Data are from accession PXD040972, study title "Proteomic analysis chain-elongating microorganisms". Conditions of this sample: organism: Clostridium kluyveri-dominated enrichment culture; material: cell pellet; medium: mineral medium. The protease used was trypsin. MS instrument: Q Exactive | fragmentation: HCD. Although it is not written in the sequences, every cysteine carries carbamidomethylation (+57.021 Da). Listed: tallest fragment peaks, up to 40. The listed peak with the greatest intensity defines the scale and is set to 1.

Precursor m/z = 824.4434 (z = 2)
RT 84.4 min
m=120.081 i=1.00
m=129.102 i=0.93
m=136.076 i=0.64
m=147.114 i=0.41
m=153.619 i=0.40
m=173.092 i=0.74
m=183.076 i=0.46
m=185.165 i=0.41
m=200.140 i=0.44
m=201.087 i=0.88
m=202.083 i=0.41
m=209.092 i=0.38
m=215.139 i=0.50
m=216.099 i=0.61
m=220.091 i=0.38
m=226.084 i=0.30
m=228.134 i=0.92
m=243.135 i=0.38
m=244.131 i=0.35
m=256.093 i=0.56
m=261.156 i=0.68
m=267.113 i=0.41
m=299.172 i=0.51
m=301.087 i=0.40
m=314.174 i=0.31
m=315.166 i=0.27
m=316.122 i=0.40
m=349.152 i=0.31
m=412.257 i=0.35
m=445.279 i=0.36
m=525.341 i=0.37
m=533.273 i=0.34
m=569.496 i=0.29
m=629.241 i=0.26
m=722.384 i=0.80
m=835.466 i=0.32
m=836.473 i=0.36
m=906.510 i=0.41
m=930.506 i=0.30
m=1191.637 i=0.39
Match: EAINSNLAIYNAINK
Confidence: 0.90
Alternatives: none found
Mods: none; Calculated monoisotopic mass: 1646.8628 Da; Error: +5.7 ppm; Intensity explained: 46%
Peak annotations:
- 129.102: y1-H2O
- 136.076: imm Y
- 147.114: y1
- 173.092: a2
- 183.076: b2-H2O
- 201.087: b2
- 244.131: y2-NH3
- 261.156: y2
- 299.172: int. AIN
- 314.174: b3
- 315.166: int. INS
- 349.152: int. YNA
- 412.257: int. NLAI
- 445.279: y4
- 722.384: y6
- 835.466: y7
- 906.510: y8